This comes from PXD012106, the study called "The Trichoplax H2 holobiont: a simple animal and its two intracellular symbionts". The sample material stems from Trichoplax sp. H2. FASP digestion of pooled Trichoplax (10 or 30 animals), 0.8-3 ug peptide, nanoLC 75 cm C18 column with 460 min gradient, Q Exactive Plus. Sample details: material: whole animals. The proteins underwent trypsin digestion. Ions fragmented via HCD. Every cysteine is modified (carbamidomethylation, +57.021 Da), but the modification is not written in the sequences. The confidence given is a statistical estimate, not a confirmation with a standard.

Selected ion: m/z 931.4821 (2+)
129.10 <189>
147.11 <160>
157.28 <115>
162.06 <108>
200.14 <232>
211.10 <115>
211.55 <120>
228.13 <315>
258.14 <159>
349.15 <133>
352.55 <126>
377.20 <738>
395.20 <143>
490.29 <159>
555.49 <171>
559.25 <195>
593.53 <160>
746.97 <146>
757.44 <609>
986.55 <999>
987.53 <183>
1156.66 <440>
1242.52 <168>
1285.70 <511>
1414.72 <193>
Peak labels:
y1 +K: 147.11
y3 +TE: 377.20
y4 +I: 490.29
y7 +GPL: 757.44
y9 +TQ: 986.55
y11 +GI: 1156.66
y12 +E: 1285.70
y13 +E: 1414.72
y2-H2O: 258.14
b6-H2O: 559.25
a2: 129.10
int(GSGF): 349.15
Assignment: VGSGFEEGITQGPLITEK
Reliability: probable, 90%
Mods: none | Error: +1.5 ppm | Matched intensity: 68% | From protein: Succinate-semialdehyde dehydrogenase (TRIADDRAFT_24320, B3RUT5) | Location: 330-347 | Observed mass: 1860.950 Da | Order taken from the database: V1-F5, G8-I9, T10-Q11, G12-L14, T16-E17